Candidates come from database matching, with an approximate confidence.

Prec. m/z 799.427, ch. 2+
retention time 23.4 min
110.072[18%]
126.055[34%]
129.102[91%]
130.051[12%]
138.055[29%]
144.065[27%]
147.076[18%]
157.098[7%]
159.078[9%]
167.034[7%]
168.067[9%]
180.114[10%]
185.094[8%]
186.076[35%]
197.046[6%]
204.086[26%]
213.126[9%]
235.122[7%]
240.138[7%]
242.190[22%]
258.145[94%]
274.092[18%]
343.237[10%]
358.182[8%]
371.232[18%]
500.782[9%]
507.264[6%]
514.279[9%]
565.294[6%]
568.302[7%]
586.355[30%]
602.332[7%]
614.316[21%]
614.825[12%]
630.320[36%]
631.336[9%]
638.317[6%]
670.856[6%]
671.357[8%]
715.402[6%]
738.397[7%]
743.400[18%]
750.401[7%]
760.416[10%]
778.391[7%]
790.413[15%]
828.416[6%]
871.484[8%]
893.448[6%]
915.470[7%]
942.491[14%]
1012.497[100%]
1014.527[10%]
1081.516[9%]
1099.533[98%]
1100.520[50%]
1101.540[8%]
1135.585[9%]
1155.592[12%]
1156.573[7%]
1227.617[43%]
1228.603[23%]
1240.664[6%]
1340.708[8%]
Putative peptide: TGVIKSPSWQRPNQ
Assignment confidence: near certain
Theoretical neutral mass: 1596.8372 Da
Share of listed intensity explained: 63%
Bonds covered: 9 of 13
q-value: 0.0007
Taxon: Homo sapiens
Observed mass: 1596.839 Da
Order not fixed by the main ion series: T1-G2, P7-S8, W9-Q10, P12-N13
Assigned peaks: [(147.076, "y(1)"), (358.182, "y(3)"), (514.279, "y(4)"), (828.416, "y(6)"), (1012.497, "y(8)"), (1099.533, "y(9)"), (1227.617, "y(10)"), (614.316, "y(10)^2"), (1340.708, "y(11)"), (670.856, "y(11)^2"), (159.078, "b(2)"), (258.145, "b(3)"), (371.232, "b(4)"), (586.355, "b(6)"), (1240.664, "b(11)"), (130.051, "y(1)-NH3"), (1081.516, "y(9)-H2O"), (240.138, "b(3)-H2O"), (343.237, "a(4)"), (790.413, "p-H2O^2"), (129.102, "internal-GV-CO"), (157.098, "internal-GV"), (185.094, "internal-SP"), (242.190, "internal-IK"), (568.302, "internal-WQRP"), (614.825, "y(10)^2 13C"), (671.357, "y(11)^2 13C"), (1100.520, "y(9) 13C"), (1101.540, "y(9) 13C2"), (1228.603, "y(10) 13C")]

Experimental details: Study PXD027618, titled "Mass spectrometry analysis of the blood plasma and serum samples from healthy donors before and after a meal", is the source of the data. organism=Homo sapiens. Serum mixed with guanidine hydrochloride; peptides separated from proteins by 10 kDa ultrafiltration; desalted on C18 SPE; nano-LC-MS/MS on Q Exactive HF, label-free. No protease digestion was performed before the peptides were measured. Mass spectrometer used: Q Exactive HF.